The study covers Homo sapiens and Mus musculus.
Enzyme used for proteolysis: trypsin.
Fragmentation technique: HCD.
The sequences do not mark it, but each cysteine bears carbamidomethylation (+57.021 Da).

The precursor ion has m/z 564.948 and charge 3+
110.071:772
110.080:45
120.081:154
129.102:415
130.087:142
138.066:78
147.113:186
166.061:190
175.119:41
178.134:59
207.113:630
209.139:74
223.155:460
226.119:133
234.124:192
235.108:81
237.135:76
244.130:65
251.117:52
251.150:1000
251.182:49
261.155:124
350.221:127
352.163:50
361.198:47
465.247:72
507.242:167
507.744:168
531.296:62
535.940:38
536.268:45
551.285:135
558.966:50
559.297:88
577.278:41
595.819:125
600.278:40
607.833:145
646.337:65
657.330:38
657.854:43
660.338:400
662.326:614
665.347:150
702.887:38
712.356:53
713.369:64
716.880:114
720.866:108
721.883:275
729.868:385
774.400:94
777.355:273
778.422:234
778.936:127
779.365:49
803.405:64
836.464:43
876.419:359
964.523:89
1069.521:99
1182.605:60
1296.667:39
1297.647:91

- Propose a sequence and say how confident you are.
  SFEDIHQYREQIK
Posterior probability: 99%

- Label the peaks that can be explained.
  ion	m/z
y1 +K	147.113
y6	836.464
y7 +Q	964.523
y8++ +H	551.285
y9++ +I	607.833
y10++ +D	665.347
y11++ +E	729.868
y12++ +F	803.405
y12+++	535.940
b2 +SF	235.108
y1-H2O	129.102
y1-NH3	130.087
y11-H2O++	720.866
a2	207.113
immonium H	110.071
immonium F	120.081
Further peaks fit a co-eluting peptide: LHVDPENFR [z=2] - y1 175.119, b2 251.150, b3 350.221, b4 465.247, y5 662.326, y6 777.355, y7 876.419